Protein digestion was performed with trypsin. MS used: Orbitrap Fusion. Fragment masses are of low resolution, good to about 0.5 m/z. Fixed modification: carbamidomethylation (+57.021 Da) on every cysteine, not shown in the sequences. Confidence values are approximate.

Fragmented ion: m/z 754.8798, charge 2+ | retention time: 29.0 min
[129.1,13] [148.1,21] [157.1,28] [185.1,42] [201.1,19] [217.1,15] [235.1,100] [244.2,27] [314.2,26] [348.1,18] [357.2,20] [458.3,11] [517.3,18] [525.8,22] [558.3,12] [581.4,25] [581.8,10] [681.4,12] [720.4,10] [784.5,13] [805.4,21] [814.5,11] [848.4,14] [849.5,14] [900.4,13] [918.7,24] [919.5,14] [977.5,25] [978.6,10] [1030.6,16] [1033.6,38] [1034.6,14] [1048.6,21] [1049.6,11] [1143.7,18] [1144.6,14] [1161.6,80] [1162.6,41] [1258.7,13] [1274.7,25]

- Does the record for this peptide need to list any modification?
  None to report.

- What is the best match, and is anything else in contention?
  LAEFKDTIDQISE (0.99)

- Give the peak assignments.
  235.1 y(2) | 1161.6 b(10) | 185.1 b(2) | 1162.6 b(10) iso1 | 1033.6 b(9) | 157.1 a(2) | 314.2 b(3) | 1274.7 b(11) | 581.4 b(10)++ | 918.7 b(8) | 148.1 y(1) | 805.4 y(7) or b(7) | 1048.6 y(9) | 348.1 y(3) | 517.3 b(9)++ | 1030.6 y(9)-H2O | 217.1 y(2)-H2O | 919.5 b(8) iso1 | 1034.6 b(9) iso1 | 900.4 b(8)-H2O | 681.4 b(12)++ | 1049.6 y(9) iso1 | 458.3 y(4)-H2O

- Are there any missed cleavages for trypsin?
  The missed-cleavage count is 1, with no cut after K5.